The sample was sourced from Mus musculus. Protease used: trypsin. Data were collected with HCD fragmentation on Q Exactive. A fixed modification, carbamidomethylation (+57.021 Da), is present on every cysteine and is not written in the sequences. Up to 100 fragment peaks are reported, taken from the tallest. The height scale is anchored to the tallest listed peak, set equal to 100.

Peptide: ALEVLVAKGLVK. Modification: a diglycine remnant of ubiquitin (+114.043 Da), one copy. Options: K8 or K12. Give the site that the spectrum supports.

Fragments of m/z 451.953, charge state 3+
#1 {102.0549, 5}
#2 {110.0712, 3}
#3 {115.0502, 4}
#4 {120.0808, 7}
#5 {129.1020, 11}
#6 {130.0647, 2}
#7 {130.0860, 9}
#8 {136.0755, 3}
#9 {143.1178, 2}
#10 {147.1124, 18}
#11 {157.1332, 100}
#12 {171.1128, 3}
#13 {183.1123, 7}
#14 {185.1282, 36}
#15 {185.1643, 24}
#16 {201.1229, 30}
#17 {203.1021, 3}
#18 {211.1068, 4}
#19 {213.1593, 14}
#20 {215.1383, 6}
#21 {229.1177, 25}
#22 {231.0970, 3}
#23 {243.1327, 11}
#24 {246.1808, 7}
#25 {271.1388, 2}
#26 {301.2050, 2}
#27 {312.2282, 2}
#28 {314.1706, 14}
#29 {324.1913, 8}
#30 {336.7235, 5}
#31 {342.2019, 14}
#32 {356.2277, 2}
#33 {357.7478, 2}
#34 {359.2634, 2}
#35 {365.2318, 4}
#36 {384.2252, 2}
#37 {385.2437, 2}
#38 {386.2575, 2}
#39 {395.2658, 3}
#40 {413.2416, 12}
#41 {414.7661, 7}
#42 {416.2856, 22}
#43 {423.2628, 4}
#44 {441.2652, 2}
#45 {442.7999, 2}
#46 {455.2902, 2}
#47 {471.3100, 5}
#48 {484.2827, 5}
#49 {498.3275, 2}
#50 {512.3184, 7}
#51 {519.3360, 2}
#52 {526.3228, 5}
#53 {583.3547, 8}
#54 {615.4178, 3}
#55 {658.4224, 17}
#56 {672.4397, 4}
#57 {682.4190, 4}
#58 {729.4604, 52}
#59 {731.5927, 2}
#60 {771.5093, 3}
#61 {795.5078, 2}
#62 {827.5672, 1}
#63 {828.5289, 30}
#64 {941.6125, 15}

The modification must be on K8, not on K12, to fit y1 at 147.1124, y2 at 246.1808 and y4 at 416.2856. Site: K8. Peptide: ALEVLVAK[GG]GLVK.

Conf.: almost certain
Peak annotations:
m/z 102.0549: imm(E)
m/z 129.1020: y1-H2O
m/z 130.0860: y1-NH3
m/z 143.1178: internal VA-CO
m/z 147.1124: y1
m/z 157.1332: a2
m/z 171.1128: internal VA
m/z 185.1282: b2
m/z 185.1643: internal VL-CO
m/z 201.1229: internal EV-CO
m/z 211.1068: internal EV-H2O
m/z 213.1593: internal VL
m/z 215.1383: internal LE-CO
m/z 229.1177: internal EV
m/z 243.1327: internal LE
m/z 246.1808: y2
m/z 312.2282: internal VLV
m/z 314.1706: b3
m/z 324.1913: internal LEV-H2O
m/z 342.2019: internal LEV
m/z 359.2634: y3
m/z 365.2318: y6(2+)
m/z 385.2437: a4
m/z 413.2416: b4
m/z 414.7661: y7(2+)
m/z 416.2856: y4
m/z 471.3100: y8(2+)
m/z 498.3275: a5
m/z 512.3184: internal K[GG]GLV
m/z 526.3228: b5
m/z 658.4224: y5
m/z 729.4604: y6
m/z 828.5289: y7
m/z 941.6125: y8